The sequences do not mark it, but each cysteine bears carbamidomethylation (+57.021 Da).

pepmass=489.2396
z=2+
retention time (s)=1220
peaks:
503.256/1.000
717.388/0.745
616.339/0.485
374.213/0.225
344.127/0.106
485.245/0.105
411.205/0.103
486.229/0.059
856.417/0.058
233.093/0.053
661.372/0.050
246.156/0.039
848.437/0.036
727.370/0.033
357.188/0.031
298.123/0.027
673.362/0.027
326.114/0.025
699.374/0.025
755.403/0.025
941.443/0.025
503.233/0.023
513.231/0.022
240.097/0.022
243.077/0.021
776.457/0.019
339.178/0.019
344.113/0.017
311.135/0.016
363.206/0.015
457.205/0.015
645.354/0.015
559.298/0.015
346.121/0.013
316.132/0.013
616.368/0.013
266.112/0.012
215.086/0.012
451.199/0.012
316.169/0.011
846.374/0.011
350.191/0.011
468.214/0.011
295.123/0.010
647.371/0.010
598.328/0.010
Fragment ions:
m/z 233.093: a2
m/z 243.077: b2-H2O
m/z 246.156: y2
m/z 344.127: b3-H2O
m/z 350.191: y6-H2O++
m/z 357.188: y3-NH3
m/z 374.213: y3
m/z 457.205: b4-H2O
m/z 485.245: y4-H2O
m/z 486.229: y4-NH3
m/z 503.256: y4
m/z 598.328: y5-H2O
m/z 616.339: y5
m/z 699.374: y6-H2O
m/z 717.388: y6
m/z 848.437: y7
ID: EMTIEQAR (99%)
Precursor error: -0.1 ppm
Bond coverage: 6 of 7
Observed mass: 976.465 Da
Residues whose order the peaks leave open: A7-R8

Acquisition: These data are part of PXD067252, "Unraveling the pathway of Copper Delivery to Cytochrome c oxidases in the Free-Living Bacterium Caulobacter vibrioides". Species sampled: Caulobacter vibrioides NA1000. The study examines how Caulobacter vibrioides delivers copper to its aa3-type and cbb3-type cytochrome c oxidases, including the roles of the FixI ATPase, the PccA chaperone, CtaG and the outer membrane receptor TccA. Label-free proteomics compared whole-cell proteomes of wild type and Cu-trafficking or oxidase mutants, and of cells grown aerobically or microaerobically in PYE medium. Experimental condition: strain: NA1000; material: whole cells. Digestion of the proteins employed trypsin. For these measurements the instrument was timsTOF Pro.